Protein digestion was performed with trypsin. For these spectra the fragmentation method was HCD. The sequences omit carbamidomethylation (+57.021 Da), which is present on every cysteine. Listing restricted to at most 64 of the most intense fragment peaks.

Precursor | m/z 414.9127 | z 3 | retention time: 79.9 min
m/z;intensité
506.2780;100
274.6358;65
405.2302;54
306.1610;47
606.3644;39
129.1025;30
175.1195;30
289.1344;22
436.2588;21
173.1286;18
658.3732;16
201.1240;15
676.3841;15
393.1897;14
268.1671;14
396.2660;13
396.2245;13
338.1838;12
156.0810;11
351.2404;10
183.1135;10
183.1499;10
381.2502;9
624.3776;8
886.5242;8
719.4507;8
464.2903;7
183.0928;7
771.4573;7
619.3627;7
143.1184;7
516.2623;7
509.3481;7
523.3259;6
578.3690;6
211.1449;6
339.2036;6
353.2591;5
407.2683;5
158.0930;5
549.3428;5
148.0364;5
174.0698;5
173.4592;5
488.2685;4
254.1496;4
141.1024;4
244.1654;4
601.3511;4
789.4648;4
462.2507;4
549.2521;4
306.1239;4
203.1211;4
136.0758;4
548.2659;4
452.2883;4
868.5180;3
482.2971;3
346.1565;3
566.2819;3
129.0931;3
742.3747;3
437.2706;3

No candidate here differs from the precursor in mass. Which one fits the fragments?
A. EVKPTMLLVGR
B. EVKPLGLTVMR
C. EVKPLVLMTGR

Candidate B. Number of matched b and y ions: 3 for A, 10 for B and 4 for C.

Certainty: 0.99
Peak assignments: y4 506.2780; y3 405.2302; y2 306.1610; b6-H2O 606.3644; y1 175.1195; y2-NH3 289.1344; b4-H2O 436.2588; y6-H2O 658.3732; a2 201.1240; y6 676.3841; internal PLG 268.1671; internal PL-CO 183.1499; internal PLGL 381.2502; b6 624.3776; y8 886.5242; b7-H2O 719.4507; y7-H2O 771.4573; y5 619.3627; internal PL 211.1449; b3-H2O 339.2036; y1-NH3 158.0930; b5-H2O 549.3428; y4-H2O 488.2685; y5-H2O 601.3511; y7 789.4648; y3²⁺ 203.1211; y8-H2O 868.5180; internal PLGLT 482.2971